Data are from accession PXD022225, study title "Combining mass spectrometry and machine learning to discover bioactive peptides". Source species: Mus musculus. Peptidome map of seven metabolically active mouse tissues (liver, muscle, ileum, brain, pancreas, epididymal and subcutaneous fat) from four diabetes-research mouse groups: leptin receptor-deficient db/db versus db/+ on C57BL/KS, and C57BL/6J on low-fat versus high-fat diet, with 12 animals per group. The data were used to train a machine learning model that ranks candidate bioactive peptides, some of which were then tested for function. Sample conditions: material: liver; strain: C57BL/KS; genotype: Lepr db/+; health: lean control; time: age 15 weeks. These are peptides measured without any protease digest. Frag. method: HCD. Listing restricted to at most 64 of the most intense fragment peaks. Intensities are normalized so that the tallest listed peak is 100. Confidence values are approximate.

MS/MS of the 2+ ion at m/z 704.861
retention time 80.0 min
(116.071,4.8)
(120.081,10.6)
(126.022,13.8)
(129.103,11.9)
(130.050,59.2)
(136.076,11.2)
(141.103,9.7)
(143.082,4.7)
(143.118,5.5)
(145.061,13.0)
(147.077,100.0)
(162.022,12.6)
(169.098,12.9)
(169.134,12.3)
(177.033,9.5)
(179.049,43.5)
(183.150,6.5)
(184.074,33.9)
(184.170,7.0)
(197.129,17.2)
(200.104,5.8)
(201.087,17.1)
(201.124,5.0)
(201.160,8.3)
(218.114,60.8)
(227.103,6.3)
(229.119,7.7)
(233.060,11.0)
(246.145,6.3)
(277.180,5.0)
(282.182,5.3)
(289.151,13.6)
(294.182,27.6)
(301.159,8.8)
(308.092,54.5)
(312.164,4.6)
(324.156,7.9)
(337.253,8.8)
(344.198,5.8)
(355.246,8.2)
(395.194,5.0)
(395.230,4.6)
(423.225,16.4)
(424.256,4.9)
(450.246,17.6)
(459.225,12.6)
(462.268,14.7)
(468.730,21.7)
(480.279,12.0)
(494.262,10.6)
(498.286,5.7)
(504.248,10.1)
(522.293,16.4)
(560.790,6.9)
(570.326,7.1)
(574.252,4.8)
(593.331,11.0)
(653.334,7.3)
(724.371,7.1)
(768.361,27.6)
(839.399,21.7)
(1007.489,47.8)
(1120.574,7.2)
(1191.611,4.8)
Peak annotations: y1 +Q at 147.077, y2 +A at 218.114, y3 +A at 289.151, y6 +PAL at 570.326, b2 +AP at 169.098, b4 +PE at 395.194, b5 +V at 494.262, b6 +V at 593.331, b7 +M at 724.371, b8 +D at 839.399, b10 +PA at 1007.489, b11 +L at 1120.574, b12 +A at 1191.611, y1-NH3 at 130.050, y2-H2O at 200.104, y2-NH3 at 201.087, a2 at 141.103, AA internal at 143.082, EV-CO internal at 201.124, PE internal at 227.103, EV internal at 229.119, PAL internal at 282.182, PPE internal at 324.156, PPEV internal at 423.225, PALAA internal at 424.256, EVVM internal at 459.225, PPEVV internal at 522.293, PPEVVM internal at 653.334
Assignment: APPEVVMDPALAAQ
How sure: 99%
Modifications: none
Share of listed intensity explained: 50%
Backbone bonds with an ion: 10 of 13
Measured neutral mass: 1407.707 Da